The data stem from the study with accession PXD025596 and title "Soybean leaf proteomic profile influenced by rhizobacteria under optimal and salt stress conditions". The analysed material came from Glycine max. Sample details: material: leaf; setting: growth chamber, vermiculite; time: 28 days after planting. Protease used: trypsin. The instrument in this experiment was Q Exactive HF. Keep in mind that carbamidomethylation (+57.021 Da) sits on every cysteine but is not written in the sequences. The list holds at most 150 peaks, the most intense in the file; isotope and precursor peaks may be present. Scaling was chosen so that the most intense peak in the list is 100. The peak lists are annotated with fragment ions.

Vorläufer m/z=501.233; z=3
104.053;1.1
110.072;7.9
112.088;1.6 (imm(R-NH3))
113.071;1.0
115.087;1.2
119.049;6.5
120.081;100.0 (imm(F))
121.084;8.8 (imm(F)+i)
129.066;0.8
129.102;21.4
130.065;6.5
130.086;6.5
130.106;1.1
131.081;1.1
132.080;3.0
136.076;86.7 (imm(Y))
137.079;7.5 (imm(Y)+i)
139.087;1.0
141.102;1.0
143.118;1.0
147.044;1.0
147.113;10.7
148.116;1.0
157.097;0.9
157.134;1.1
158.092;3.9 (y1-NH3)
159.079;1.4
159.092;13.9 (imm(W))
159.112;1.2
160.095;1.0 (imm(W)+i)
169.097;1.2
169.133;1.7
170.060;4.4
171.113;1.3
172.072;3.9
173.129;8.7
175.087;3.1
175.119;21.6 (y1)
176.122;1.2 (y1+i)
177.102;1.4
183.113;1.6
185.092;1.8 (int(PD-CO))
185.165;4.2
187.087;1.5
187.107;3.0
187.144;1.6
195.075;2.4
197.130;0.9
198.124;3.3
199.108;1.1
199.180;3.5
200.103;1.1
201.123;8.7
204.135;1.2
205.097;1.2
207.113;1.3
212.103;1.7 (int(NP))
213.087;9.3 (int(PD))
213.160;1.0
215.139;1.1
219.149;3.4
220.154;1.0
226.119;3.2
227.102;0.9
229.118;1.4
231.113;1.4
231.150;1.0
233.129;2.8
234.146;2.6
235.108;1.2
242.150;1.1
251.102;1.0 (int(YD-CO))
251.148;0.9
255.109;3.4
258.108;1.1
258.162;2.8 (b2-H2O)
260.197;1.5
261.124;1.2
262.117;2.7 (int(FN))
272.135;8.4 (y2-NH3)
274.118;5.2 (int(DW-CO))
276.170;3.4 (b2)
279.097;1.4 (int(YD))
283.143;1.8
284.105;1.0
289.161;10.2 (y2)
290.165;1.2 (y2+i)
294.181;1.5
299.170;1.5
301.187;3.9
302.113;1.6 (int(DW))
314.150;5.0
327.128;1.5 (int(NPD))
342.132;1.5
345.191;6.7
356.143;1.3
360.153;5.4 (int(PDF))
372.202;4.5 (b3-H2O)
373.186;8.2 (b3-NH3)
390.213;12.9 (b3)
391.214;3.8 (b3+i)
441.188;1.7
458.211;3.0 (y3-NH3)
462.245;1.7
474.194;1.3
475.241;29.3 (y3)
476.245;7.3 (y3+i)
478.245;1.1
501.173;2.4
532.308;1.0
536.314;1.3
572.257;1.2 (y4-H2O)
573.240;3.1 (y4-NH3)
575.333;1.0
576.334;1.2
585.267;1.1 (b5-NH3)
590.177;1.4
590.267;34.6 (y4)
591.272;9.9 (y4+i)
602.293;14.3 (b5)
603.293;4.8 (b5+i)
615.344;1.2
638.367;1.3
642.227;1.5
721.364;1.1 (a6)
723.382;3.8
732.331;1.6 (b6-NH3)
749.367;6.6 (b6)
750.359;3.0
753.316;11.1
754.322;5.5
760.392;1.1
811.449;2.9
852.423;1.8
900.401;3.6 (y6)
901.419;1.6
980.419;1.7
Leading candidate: KFNPDFYDWNR - confident
Formula: C71H92N18O19
Theoretical neutral mass: 1500.6786 Da
Share of listed intensity explained: 65%
Protein match: Pectin acetylesterase (LOC100781246, I1MMH5)
Protein's organism: Glycine max
Measured neutral mass: 1500.677 Da
Residues whose order the peaks leave open: K1-F2, P4-D5